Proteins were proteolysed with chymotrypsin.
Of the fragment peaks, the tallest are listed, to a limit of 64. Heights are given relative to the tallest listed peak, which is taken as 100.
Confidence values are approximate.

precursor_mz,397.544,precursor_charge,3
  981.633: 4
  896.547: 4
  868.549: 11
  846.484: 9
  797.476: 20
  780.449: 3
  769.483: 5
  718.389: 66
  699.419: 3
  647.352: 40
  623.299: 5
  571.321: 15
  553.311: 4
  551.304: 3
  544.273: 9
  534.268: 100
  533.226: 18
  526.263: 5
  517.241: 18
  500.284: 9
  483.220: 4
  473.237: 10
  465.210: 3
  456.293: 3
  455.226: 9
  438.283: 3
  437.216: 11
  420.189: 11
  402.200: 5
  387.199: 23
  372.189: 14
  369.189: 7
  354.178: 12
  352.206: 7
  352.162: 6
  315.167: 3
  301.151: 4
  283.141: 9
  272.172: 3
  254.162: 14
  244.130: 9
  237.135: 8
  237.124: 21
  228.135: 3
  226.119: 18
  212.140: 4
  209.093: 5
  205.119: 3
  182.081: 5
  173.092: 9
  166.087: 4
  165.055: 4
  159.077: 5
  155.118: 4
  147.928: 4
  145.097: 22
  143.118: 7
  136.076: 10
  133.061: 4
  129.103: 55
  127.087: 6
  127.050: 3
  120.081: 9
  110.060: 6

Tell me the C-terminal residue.
F, that is, phenylalanine.

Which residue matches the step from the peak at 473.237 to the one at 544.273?
The residue matching the gap of 71.036 is alanine (A), residue mass 71.037.

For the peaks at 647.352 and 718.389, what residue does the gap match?
Measured gap 71.037 versus residue mass 71.037: a match to alanine (A).

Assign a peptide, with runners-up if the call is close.
ATGDKALPRDF
Conf.: 99%

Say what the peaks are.
ion	m/z
F immonium	120.08
a_2	145.10
int(TG)	159.08
y_1	166.09
b_2	173.09
b_5^2	237.12
int(DK)	244.13
int(PR)	254.16
int(GDK)	301.15
int(DKA)	315.17
int(PRD)	369.19
int(GDKA)	372.19
int(TGDK)	402.20
y_3-NH3	420.19
y_3	437.22
int(ALPR)	438.28
b_5-H2O	455.23
b_5	473.24
y_4-NH3	517.24
b_6-H2O	526.26
y_4	534.27
b_6	544.27
y_5	647.35
y_6	718.39
y_7	846.48

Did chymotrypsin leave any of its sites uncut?
No missed cleavages.